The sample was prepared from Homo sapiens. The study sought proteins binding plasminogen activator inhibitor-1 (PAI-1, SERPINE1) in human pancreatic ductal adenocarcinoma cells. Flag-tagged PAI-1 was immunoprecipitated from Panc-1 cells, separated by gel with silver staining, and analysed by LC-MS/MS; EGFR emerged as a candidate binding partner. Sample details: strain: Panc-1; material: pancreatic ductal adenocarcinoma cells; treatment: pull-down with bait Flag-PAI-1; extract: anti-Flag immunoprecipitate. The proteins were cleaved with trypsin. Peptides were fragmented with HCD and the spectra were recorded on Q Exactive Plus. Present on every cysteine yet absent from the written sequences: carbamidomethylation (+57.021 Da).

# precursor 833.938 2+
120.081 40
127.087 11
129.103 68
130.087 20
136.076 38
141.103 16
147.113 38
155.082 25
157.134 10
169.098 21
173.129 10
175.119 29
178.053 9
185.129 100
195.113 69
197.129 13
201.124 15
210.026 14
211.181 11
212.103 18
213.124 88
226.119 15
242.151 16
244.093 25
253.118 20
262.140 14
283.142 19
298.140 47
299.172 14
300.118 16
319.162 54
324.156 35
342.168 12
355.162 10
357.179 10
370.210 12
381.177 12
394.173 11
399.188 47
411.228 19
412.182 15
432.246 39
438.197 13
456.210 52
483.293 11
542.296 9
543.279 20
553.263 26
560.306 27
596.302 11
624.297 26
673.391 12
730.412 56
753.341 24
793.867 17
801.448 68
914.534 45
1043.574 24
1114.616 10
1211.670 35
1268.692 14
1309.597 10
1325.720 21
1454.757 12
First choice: (+26.02)-VSEGGPAEIAGLQIGDK [probable, 85%]
Modifications: an acetaldehyde adduct on the N-terminus
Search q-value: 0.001
From protein: Tax1-binding protein 3 (TAX1BP3, O14907)
Protein's organism: Homo sapiens
Explained peaks: 185.13 = a2, 213.12 = b2, 195.11 = b2-H2O, 129.10 = y1-H2O, 801.45 = y8, 730.41 = y7, 319.16 = y3, 456.21 = b5, 399.19 = b4, 298.14 = internal PAE, 914.53 = y9, 432.25 = y4, 147.11 = y1, 1211.67 = y12, 324.16 = b3-H2O, 560.31 = y5, 624.30 = b7, 553.26 = b6, 155.08 = internal GP, 244.09 = internal EGG, 753.34 = b8, 1043.57 = y10, 169.10 = internal PA, 1325.72 = y14, 543.28 = y5-NH3, 130.09 = y1-NH3, 411.23 = internal PAEI, 283.14 = internal GGPA, 212.10 = internal GGP, 242.15 = internal LQ, 141.10 = internal PA-CO, 226.12 = internal GPA, 299.17 = internal GLQ, 262.14 = y2, 1268.69 = y13, 438.20 = b5-H2O, 381.18 = b4-H2O, 370.21 = internal AGLQ, 342.17 = b3, 673.39 = y6, 1454.76 = y15, 127.09 = internal GP-CO, 596.30 = a7, 1114.62 = y11, 355.16 = internal GPAE, 542.30 = y5-H2O